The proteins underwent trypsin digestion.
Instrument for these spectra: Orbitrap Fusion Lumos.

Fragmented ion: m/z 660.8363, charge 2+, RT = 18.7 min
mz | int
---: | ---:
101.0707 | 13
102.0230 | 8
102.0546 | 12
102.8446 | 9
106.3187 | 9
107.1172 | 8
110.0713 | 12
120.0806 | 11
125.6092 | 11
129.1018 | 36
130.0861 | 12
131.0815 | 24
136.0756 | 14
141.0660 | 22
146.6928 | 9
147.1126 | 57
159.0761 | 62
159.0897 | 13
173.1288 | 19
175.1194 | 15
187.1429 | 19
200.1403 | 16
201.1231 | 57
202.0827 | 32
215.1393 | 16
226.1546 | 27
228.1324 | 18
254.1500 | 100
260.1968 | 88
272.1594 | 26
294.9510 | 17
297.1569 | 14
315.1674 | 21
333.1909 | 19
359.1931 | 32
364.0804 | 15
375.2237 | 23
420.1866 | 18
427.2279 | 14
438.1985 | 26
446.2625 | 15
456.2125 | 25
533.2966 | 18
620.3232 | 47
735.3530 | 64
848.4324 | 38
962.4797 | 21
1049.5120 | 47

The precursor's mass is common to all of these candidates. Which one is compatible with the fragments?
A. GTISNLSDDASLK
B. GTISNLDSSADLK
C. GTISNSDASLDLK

Final answer: B, GTISNLDSSADLK. Number of matched b and y ions: 10 for A, 13 for B and 9 for C.

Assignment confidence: very high, 99%
Fragment annotation: 129.10 -> y1-H2O | 130.09 -> y1-NH3 | 131.08 -> a2 | 141.07 -> b2-H2O | 147.11 -> y1 | 159.08 -> b2 | 173.13 -> internal IS-CO | 187.14 -> internal TI-CO | 200.14 -> internal NL-CO | 201.12 -> internal IS | 202.08 -> internal SN | 215.14 -> internal TI | 228.13 -> internal NL | 254.15 -> b3-H2O | 260.20 -> y2 | 272.16 -> b3 | 297.16 -> internal ISN-H2O | 315.17 -> internal ISN | 359.19 -> b4 | 375.22 -> y3 | 446.26 -> y4 | 456.21 -> b5-NH3 | 533.30 -> y5 | 620.32 -> y6 | 735.35 -> y7 | 848.43 -> y8 | 962.48 -> y9 | 1049.51 -> y10